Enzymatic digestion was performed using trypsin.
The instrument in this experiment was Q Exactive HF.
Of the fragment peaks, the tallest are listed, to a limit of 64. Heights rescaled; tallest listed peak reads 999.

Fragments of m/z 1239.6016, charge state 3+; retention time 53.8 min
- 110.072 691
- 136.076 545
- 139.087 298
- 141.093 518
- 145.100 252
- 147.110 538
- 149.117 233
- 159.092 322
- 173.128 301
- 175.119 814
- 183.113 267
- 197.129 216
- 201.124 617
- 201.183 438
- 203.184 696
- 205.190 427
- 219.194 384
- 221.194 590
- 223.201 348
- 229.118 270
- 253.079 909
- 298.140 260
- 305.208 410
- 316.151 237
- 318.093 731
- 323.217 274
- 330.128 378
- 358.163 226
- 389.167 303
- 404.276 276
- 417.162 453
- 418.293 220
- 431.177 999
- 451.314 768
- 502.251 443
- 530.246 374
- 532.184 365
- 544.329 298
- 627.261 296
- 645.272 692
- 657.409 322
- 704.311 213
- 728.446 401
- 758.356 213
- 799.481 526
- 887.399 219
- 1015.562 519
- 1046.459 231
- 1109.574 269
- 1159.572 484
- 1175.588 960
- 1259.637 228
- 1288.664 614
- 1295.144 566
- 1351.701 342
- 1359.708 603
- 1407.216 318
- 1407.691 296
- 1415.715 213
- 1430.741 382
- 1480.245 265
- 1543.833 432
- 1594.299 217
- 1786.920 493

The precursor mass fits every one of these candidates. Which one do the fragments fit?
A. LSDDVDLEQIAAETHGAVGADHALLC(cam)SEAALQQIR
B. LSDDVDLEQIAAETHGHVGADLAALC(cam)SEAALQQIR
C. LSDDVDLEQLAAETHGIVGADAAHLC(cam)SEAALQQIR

B (LSDDVDLEQIAAETHGHVGADLAALC(cam)SEAALQQIR).

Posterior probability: 0.99
Fragment assignments: imm. H at 110.07; a2 at 173.13; y1 at 175.12; b2-H2O at 183.11; b2 at 201.12; internal-DL at 229.12; b3-H2O at 298.14; b3 at 316.15; internal-SDD at 318.09; internal-DDV at 330.13; internal-DLE at 358.16; internal-SDDV at 417.16; b4 at 431.18; a5 at 502.25; b5 at 530.25; y4 at 544.33; b6-H2O at 627.26; b6 at 645.27; y5 at 657.41; y6 at 728.45; b7 at 758.36; y7 at 799.48; b8 at 887.40; y9 at 1015.56; y22^2 at 1159.57; y10 at 1175.59; y24^2 at 1259.64; y11 at 1288.66; y25^2 at 1295.14; y26^2 at 1351.70; y12 at 1359.71; y27-NH3^2 at 1407.22; y27^2 at 1415.72; y13 at 1430.74; y28^2 at 1480.25; y14 at 1543.83; y30^2 at 1594.30; y17 at 1786.92